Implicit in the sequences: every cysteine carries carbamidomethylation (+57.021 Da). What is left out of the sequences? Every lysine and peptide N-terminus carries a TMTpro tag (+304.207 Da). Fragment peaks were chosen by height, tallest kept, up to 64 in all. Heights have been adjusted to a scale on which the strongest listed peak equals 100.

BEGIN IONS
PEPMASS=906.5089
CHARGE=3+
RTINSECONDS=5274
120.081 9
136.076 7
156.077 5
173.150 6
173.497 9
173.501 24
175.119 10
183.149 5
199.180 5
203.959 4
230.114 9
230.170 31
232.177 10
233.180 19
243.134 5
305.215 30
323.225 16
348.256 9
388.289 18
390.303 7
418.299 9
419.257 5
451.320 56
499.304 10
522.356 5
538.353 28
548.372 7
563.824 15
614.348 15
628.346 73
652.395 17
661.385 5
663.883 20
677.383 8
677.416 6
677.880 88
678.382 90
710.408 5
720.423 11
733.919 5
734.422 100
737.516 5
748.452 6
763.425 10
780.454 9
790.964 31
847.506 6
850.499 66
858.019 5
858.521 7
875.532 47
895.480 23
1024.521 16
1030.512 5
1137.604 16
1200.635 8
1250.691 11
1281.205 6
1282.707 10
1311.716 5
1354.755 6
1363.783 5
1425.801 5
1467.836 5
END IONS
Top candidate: KMEEEVLLLEDQNSK (prob. 0.99)
Modifications: only the fixed ones
Theoretical neutral mass: 2716.5139 Da
Mass error: -3.3 ppm
Bond coverage: 13 of 14
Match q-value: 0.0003
Species: Rattus norvegicus
Precursor neutral mass: 2716.505 Da
Peak labels:
ion	m/z
y1	451.320
y2	538.353
y3	652.395
y4	780.454
y5	895.480
y6	1024.521
y7	1137.604
y8	1250.691
y9	1363.783
b1	737.516
b3²⁺	499.304
b4²⁺	563.824
b5²⁺	628.346
b6	1354.755
b6²⁺	677.880
b7	1467.836
b7²⁺	734.422
b8²⁺	790.964
b9²⁺	847.506
y4-NH3	763.425
int. LE	243.134
tag ion	305.215
b6²⁺ iso1	678.382

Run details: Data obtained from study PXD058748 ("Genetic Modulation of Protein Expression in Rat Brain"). The sample was sourced from Rattus norvegicus. Sample conditions: material: whole brain. Peptides were produced with trypsin as the protease. The instrument was Orbitrap Fusion, and the fragmentation method was HCD.